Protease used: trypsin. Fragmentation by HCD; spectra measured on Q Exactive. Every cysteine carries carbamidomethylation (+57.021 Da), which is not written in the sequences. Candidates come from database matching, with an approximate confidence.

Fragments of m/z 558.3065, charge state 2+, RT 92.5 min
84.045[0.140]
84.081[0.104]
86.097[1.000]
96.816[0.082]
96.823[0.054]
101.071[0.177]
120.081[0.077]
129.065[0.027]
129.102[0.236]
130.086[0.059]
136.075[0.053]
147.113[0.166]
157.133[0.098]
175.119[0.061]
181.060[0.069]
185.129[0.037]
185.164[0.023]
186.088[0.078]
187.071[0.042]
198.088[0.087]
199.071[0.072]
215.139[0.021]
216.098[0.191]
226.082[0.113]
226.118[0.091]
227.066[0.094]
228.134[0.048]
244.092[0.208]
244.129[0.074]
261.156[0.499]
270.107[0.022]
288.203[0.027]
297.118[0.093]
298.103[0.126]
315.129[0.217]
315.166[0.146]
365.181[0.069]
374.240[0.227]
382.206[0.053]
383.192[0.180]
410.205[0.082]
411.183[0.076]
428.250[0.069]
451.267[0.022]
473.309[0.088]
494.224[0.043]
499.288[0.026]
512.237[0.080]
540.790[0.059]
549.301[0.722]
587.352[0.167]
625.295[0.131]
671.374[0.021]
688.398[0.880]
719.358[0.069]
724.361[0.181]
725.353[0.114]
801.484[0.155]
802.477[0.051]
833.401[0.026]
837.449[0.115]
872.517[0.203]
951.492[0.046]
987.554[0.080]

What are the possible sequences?
QDAITNVINK (high, 99%)

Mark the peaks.
m/z 84.045: imm Q-NH3
m/z 84.081: imm K-NH3
m/z 86.097: imm L/I
m/z 101.071: a1
m/z 129.102: y1-H2O
m/z 130.086: y1-NH3
m/z 147.113: y1
m/z 157.133: internal-AI-CO
m/z 185.129: internal-AI
m/z 187.071: internal-DA
m/z 215.139: internal-IT
m/z 216.098: a2
m/z 226.082: b2-H2O
m/z 227.066: b2-NH3
m/z 228.134: internal-IN
m/z 244.092: b2
m/z 244.129: y2-NH3
m/z 261.156: y2
m/z 297.118: b3-H2O
m/z 298.103: b3-NH3
m/z 315.129: b3
m/z 315.166: internal-TNV
m/z 374.240: y3
m/z 410.205: b4-H2O
m/z 411.183: b4-NH3
m/z 428.250: y8-NH3++
m/z 473.309: y4
m/z 512.237: b5-NH3
m/z 549.301: prec-H2O++
m/z 587.352: y5
m/z 625.295: b6-H2O
m/z 671.374: y6-NH3
m/z 688.398: y6
m/z 724.361: b7-H2O
m/z 725.353: b7-NH3
m/z 801.484: y7
m/z 837.449: b8-H2O
m/z 872.517: y8
m/z 951.492: b9-H2O
m/z 987.554: y9